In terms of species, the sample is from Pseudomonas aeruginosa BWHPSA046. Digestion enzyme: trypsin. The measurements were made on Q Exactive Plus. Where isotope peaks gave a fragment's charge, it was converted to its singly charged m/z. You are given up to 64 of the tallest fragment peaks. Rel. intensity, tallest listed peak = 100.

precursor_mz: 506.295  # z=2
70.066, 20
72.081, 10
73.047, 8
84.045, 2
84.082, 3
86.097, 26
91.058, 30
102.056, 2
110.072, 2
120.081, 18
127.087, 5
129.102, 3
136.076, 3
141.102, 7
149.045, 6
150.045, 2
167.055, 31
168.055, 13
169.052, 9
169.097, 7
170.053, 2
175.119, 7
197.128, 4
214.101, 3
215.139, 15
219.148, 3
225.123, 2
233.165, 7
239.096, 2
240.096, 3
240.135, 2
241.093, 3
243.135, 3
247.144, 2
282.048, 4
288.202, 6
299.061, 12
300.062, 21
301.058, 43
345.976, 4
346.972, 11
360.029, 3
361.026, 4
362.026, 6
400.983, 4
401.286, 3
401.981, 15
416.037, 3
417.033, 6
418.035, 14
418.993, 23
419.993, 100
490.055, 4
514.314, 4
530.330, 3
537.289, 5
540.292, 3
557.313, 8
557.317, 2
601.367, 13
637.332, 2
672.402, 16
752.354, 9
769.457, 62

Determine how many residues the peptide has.
Length: 9 residues.

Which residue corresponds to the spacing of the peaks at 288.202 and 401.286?
With a residue mass of 113.084, leucine or isoleucine (L/I) matches the gap of 113.084.

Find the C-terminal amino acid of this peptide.
R, arginine.

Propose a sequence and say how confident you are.
ELPAAELLR, confident, 99%

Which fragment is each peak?
769.457 y7+, 86.097 L/I immonium, 70.066 P immonium, 672.402 y6+, 215.139 a2+, 601.367 y5+, 175.119 y1+, 288.202 y2+, 401.286 y3+, 530.330 y4+, 243.135 b2+, 240.135 int PAA, 84.045 E-H2O immonium, 225.123 b2-H2O+, 102.056 a1+

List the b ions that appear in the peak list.
b2.